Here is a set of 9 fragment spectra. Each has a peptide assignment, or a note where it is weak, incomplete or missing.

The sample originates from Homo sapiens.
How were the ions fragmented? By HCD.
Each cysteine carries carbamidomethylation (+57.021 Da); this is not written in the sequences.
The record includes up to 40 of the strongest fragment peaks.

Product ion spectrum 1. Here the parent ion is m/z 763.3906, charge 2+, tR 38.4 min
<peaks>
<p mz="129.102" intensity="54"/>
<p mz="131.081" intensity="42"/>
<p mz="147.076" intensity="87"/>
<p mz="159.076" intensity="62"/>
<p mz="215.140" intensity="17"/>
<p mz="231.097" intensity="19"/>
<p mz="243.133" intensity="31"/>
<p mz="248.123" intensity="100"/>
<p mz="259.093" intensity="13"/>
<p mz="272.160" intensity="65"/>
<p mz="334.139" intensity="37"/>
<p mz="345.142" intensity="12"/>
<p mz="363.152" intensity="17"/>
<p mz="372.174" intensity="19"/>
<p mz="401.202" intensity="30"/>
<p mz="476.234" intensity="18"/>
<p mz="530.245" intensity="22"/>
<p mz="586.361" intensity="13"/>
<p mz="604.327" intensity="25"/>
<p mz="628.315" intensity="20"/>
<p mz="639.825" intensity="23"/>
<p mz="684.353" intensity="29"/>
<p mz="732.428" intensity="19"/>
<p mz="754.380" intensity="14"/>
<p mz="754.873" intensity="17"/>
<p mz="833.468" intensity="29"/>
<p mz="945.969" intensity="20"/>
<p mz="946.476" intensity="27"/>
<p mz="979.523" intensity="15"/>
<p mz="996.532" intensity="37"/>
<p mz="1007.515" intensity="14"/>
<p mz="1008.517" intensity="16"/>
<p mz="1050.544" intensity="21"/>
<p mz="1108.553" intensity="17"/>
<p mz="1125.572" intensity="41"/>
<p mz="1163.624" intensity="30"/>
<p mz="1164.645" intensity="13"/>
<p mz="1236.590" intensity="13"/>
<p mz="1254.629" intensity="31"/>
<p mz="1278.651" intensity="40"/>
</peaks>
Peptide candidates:
1) SALEEYTKKLN(+0.98)TQ | confident
Modified residues: deamidation on N11; Elemental formula: C66H108N16O25; Monoisotopic mass: 1524.7672 Da; Cleavages seen: 11 of 12
Labelled peaks: y1 at 147.076 | y2 at 248.123 | y3 at 363.152 | y4 at 476.234 | y5 at 604.327 | y6 at 732.428 | y7 at 833.468 | y8 at 996.532 | y9 at 1125.572 | y10 at 1254.629 | y11^2 at 684.353 | b2 at 159.076 | b3 at 272.160 | b4 at 401.202 | b5 at 530.245 | b9 at 1050.544 | b10 at 1163.624 | b11 at 1278.651 | b11^2 at 639.825 | y2-NH3 at 231.097 | y3-H2O at 345.142 | y9-NH3 at 1108.553 | a2 at 131.081 | parent-H2O^2 at 754.380 | parent-NH3^2 at 754.873 | int. LE-CO at 215.140 | int. LE at 243.133 | int. EE at 259.093 | int. LEE at 372.174

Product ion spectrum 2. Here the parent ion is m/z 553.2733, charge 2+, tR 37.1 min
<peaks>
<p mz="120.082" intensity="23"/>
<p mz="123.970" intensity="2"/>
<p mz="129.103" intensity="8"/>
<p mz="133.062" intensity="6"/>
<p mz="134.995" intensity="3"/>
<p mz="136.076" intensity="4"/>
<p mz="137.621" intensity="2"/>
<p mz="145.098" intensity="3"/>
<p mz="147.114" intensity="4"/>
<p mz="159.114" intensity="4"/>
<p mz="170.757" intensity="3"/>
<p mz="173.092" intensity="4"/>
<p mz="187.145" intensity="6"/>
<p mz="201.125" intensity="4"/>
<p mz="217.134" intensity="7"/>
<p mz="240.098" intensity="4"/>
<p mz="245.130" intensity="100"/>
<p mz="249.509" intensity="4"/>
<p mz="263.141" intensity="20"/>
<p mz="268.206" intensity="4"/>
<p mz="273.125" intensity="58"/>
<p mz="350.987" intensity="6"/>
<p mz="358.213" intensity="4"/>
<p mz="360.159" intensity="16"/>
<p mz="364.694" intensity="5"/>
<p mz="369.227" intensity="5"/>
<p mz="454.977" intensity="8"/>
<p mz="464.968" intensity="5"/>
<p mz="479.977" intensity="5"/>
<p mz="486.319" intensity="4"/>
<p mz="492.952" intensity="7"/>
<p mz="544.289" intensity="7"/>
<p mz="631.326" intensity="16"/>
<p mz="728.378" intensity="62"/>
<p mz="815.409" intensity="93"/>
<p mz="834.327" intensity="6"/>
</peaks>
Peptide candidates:
1) (+42.01)-TFSPSWGGPK | confident
Modified residues: acetylation on the N-terminus; Elemental formula: C52H72N12O15; Monoisotopic mass: 1104.5240 Da; Cleavages seen: 6 of 9
Labelled peaks: y1 at 147.114 | y4 at 358.213 | y5 at 544.289 | y6 at 631.326 | y7 at 728.378 | y7^2 at 364.694 | y8 at 815.409 | y1-H2O at 129.103 | b2-H2O at 273.125 | b3-H2O at 360.159 | a2 at 263.141 | immonium F at 120.082

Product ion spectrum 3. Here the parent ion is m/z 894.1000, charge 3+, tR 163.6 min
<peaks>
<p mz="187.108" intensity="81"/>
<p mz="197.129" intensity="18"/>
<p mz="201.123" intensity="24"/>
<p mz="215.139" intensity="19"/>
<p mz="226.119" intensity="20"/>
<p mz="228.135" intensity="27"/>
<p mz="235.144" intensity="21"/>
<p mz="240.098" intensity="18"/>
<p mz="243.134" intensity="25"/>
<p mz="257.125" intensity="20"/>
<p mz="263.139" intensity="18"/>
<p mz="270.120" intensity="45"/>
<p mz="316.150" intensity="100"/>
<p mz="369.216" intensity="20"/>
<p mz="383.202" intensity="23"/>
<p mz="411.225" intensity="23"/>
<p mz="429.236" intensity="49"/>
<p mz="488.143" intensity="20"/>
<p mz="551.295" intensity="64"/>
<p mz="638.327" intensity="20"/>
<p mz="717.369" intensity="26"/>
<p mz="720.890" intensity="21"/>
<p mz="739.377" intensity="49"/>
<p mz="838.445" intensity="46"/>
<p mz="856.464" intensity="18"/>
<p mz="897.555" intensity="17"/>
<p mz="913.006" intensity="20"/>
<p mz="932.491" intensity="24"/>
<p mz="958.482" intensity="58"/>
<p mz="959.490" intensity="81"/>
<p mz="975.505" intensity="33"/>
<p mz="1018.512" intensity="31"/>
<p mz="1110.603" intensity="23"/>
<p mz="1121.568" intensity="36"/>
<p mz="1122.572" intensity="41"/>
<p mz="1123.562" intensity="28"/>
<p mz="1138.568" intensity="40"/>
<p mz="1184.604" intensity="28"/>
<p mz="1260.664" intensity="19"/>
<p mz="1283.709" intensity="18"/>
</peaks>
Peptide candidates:
1) SVELVQQVDEDDAIYHVTSPALGGH at M+1 | tentative
2) SVELVQQ(+0.98)VDEDDAIYHVTSPALGGH | doubtful
3) SVELVQ(+0.98)QVDEDDAIYHVTSPALGGH | doubtful
Labelled peaks (top candidate): y3 at 270.120 | y4 at 383.202 | y6 at 551.295 | y7 at 638.327 | y8 at 739.377 | y9 at 838.445 | y10 at 975.505 | y11 at 1138.568 | b2 at 187.108 | b3 at 316.150 | b4 at 429.236 | b4-H2O at 411.225 | int. VT at 201.123 | int. EL-CO at 215.139 | int. VQ at 228.135 | int. EL at 243.134 | int. QQ at 257.125 | int. SPAL at 369.216

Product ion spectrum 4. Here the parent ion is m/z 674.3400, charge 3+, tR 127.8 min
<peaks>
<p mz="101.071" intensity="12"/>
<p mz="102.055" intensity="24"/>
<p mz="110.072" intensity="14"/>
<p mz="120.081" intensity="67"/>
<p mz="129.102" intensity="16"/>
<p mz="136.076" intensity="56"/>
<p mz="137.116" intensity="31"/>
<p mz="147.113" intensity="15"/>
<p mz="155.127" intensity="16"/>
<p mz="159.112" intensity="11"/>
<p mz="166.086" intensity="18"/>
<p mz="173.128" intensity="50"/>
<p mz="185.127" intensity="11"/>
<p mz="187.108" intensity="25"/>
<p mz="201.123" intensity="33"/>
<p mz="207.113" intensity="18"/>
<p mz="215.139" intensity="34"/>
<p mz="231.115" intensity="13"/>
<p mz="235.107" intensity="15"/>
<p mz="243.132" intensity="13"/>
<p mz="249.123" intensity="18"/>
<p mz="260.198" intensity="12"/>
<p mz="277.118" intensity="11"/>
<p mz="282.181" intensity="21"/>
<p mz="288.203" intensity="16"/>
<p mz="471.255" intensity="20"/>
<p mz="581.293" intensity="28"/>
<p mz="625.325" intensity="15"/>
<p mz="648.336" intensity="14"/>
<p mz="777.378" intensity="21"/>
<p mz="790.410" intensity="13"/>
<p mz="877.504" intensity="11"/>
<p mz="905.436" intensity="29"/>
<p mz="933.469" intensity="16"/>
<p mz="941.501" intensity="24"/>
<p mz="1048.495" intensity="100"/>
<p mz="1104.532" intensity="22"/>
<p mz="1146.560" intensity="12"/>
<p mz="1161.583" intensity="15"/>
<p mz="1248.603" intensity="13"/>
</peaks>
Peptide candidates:
1) (+43.01)-Q(+0.98)TMLRVSIDGVEWSDIK | leaning
2) (+43.01)-QTMLRVSIDGVEWSDIK at M+1 | doubtful
A deamidated peptide is hard to tell from a heavier isotope of the unmodified one.
Labelled peaks (top candidate): y1 at 147.113 | y2 at 260.198 | y5 at 648.336 | y6 at 777.378 | y8 at 933.469 | y9 at 1048.495 | y10 at 1161.583 | y10^2 at 581.293 | y11 at 1248.603 | y1-H2O at 129.102 | immonium E at 102.055

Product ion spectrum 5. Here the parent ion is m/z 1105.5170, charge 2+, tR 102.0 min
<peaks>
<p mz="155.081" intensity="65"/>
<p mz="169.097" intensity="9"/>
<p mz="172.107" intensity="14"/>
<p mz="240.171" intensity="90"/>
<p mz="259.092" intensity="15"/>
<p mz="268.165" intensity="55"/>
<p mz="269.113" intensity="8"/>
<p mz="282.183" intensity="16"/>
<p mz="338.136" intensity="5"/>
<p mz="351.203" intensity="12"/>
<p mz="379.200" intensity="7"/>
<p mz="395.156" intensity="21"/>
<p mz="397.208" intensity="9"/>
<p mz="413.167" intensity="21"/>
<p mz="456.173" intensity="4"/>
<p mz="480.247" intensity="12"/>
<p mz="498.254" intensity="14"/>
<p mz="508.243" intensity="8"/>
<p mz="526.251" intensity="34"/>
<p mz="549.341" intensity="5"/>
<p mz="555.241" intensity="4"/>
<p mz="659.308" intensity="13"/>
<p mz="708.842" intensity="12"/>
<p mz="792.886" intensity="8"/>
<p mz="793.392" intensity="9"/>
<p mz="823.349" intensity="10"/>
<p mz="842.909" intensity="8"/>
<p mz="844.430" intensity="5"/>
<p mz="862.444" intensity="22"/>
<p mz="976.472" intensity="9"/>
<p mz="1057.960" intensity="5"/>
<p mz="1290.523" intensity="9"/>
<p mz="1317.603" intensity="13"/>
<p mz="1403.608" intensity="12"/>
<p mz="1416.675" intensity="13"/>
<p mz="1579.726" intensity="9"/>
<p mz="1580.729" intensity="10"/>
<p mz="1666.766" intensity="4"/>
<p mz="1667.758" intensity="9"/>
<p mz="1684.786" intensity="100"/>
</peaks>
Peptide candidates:
1) EEPGIPAILNESHPENDVYS | fairly confident
Modified residues: none; Elemental formula: C96H144N24O36; Monoisotopic mass: 2209.0175 Da; Cleavages seen: 7 of 19
Labelled peaks: y2 at 269.113 | y7 at 823.349 | y11 at 1290.523 | y12 at 1403.608 | y15 at 1684.786 | y18^2 at 976.472 | b2 at 259.092 | b4 at 413.167 | b5 at 526.251 | y15-H2O at 1666.766 | y15-NH3 at 1667.758 | b3-H2O at 338.136 | b4-H2O at 395.156 | b5-H2O at 508.243 | a5 at 498.254 | int. PGI at 268.165 | int. IPA at 282.183 | int. EPGI at 397.208 | int. PEND at 456.173 | int. PGIPAI at 549.341 | int. PENDV at 555.241

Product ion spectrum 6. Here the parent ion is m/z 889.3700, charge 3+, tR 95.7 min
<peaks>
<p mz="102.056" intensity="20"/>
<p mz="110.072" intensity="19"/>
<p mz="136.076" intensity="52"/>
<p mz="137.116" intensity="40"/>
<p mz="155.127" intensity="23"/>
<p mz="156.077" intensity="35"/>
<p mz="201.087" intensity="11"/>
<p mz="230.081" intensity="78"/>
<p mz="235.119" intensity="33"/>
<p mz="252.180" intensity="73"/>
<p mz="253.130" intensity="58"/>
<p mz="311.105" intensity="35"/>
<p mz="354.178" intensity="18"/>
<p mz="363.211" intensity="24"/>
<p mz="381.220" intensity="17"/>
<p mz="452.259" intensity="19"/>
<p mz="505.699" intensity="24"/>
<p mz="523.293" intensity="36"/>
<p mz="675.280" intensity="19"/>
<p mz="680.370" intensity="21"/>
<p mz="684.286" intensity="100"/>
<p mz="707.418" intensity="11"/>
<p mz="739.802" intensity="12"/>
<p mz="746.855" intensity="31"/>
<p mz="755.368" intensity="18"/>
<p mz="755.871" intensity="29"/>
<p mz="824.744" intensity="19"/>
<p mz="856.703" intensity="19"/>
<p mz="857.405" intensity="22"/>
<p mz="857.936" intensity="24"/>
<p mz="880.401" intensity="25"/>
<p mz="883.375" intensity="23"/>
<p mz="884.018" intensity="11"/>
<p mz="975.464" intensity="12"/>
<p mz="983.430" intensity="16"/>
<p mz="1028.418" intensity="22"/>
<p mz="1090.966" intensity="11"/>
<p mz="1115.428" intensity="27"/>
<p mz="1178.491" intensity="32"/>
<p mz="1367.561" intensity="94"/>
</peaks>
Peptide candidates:
1) YM(+15.99)GTESQGSAAAEPEDDSFHWTPH | fairly confident
Modified residues: oxidation on M2; Elemental formula: C114H156N30O43S; Monoisotopic mass: 2665.0663 Da; Cleavages seen: 5 of 23
Labelled peaks: y1 at 156.077 | y2 at 253.130 | y3 at 354.178 | y11 at 1367.561 | y11^2 at 684.286 | y22^2 at 1178.491 | b2 at 311.105 | y2-H2O at 235.119 | y11-H2O^2 at 675.280 | y12-H2O^2 at 739.802 | int. AE at 201.087 | immonium E at 102.056 | immonium H at 110.072 | immonium Y at 136.076

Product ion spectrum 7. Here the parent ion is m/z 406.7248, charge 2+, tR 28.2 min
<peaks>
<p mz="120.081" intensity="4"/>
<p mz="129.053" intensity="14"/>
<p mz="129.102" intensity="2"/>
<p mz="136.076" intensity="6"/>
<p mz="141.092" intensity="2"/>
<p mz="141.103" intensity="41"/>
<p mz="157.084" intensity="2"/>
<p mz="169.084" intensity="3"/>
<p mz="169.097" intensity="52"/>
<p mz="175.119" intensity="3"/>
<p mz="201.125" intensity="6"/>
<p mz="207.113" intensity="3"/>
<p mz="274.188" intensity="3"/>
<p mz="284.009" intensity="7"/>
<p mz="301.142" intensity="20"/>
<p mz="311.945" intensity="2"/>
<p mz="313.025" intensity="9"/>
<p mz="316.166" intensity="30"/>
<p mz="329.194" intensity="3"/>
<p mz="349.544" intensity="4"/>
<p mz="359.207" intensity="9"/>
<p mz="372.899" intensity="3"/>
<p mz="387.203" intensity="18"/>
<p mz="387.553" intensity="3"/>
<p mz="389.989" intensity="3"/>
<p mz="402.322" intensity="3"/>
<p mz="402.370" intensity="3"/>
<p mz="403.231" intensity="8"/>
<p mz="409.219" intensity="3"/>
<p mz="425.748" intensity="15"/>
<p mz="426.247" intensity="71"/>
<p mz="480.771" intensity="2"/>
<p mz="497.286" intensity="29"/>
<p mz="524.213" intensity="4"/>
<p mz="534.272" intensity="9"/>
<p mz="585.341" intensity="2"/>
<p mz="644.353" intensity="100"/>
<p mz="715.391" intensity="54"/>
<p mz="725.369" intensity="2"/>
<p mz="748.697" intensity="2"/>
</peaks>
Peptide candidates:
1) PAFAPGPR | confident
Modified residues: none; Elemental formula: C38H57N11O9; Monoisotopic mass: 811.4341 Da; Cleavages seen: 6 of 7
Labelled peaks: y1 at 175.119 | y3 at 329.194 | y4 at 426.247 | y5 at 497.286 | y6 at 644.353 | y7 at 715.391 | b2 at 169.097 | b3 at 316.166 | b4 at 387.203 | y4-NH3 at 409.219 | a2 at 141.103 | a4 at 359.207 | immonium F at 120.081

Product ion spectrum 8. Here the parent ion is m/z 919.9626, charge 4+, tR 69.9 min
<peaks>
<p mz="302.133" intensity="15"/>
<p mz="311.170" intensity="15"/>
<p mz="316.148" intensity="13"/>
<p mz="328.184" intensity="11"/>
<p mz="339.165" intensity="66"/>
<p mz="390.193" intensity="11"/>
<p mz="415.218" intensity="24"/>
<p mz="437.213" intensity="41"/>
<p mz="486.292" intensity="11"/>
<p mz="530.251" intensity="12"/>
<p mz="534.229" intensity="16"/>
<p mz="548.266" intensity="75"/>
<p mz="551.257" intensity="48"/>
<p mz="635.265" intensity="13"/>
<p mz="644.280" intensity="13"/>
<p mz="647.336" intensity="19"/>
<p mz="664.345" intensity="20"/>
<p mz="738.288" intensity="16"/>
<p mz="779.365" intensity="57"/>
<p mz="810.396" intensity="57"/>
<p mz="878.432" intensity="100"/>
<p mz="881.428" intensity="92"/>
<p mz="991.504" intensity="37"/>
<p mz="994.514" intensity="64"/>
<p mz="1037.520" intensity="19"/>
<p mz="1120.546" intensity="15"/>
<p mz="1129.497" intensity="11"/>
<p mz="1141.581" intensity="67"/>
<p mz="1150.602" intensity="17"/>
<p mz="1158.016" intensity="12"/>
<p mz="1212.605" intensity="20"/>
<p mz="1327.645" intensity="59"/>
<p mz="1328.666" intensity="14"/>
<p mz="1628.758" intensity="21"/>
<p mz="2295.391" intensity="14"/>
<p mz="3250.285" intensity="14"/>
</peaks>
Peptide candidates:
1) LMAPVASIWLSQDMHRVLSDVDAFIAYVGTDQK | fairly confident
Modified residues: none; Elemental formula: C165H258N42O49S2; Monoisotopic mass: 3675.8429 Da; Cleavages seen: 10 of 32
Labelled peaks: y3 at 390.193 | y5 at 548.266 | y6 at 647.336 | y7 at 810.396 | y8 at 881.428 | y9 at 994.514 | y10 at 1141.581 | y11 at 1212.605 | y12 at 1327.645 | y15 at 1628.758 | y5-H2O at 530.251 | int. SDV at 302.133 | int. LSD at 316.148 | int. VLSD at 415.218

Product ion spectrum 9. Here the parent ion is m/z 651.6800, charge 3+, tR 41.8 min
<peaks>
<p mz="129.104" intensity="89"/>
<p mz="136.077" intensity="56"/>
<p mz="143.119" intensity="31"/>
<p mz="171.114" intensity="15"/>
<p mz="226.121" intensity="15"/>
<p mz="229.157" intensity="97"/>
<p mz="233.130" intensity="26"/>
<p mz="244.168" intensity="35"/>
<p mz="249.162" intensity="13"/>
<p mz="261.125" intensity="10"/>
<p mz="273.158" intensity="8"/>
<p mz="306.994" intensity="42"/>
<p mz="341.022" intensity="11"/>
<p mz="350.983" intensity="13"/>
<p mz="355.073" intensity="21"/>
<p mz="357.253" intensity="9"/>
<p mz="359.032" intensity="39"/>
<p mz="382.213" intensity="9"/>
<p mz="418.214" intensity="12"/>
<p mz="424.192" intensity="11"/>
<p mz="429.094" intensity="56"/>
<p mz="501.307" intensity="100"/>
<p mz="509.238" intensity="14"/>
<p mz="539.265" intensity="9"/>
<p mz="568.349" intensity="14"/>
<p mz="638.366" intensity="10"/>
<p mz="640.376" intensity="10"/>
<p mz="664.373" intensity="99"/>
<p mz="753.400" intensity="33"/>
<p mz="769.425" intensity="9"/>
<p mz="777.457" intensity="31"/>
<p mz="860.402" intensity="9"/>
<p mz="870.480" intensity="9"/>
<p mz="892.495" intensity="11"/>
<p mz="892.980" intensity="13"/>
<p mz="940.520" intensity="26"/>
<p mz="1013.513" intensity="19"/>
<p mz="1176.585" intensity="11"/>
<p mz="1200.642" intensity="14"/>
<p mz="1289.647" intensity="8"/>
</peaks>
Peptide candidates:
1) DKPANVQPYYLYGSKPL | fairly confident
Modified residues: none; Elemental formula: C92H137N21O26; Monoisotopic mass: 1952.0044 Da; Cleavages seen: 7 of 16
Labelled peaks: y2 at 229.157 | y3 at 357.253 | y5 at 501.307 | y6 at 664.373 | y7 at 777.457 | y8 at 940.520 | y10 at 1200.642 | b7 at 753.400 | b9 at 1013.513 | b10 at 1176.585 | b11 at 1289.647 | b2-H2O at 226.121 | b5-NH3 at 509.238 | int. PY-CO at 233.130 | int. PY at 261.125 | int. GSK at 273.158 | int. PANV at 382.213 | int. PYY at 424.192 | immonium Y at 136.077